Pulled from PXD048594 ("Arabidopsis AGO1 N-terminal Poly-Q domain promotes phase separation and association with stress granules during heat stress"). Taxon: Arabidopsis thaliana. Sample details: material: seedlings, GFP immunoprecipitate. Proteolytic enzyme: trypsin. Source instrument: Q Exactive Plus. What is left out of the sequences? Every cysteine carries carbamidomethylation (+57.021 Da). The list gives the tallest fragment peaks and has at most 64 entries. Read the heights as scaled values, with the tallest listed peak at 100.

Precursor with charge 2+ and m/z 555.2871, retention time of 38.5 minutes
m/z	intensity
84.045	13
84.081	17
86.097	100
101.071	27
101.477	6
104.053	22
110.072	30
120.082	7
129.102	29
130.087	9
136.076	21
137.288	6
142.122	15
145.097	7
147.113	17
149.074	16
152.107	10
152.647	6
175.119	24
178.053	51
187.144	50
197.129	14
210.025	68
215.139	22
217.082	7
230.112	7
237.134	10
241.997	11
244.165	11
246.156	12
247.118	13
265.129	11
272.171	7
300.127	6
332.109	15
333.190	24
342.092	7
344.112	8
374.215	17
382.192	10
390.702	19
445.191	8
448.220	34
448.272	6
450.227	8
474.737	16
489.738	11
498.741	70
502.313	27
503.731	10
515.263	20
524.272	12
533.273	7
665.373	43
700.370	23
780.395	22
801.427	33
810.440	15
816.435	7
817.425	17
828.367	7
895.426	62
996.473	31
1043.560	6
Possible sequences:
1) LTDDYKQAR (strong, 90%)
Elemental formula: C47H76N14O17
Bonds covered: 8 of 8
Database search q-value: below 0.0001
Neutral mass: 1108.560 Da
Peaks accounted for: immonium Q-NH3 (84.045), immonium K-NH3 (84.081), immonium L/I (86.097), immonium Q (101.071), immonium Y (136.076), y1 (175.119), a2 (187.144), b2-H2O (197.129), b2 (215.139), internal-TD (217.082), y2 (246.156), internal-TDD (332.109), y5 2+ (333.190), y3 (374.215), y6-NH3 2+ (382.192), y6 2+ (390.702), b4 (445.191), y7 2+ (448.220), y8-H2O 2+ (489.738), y8 2+ (498.741), y4 (502.313), y5 (665.373), y6 (780.395), y7 (895.426), y8 (996.473)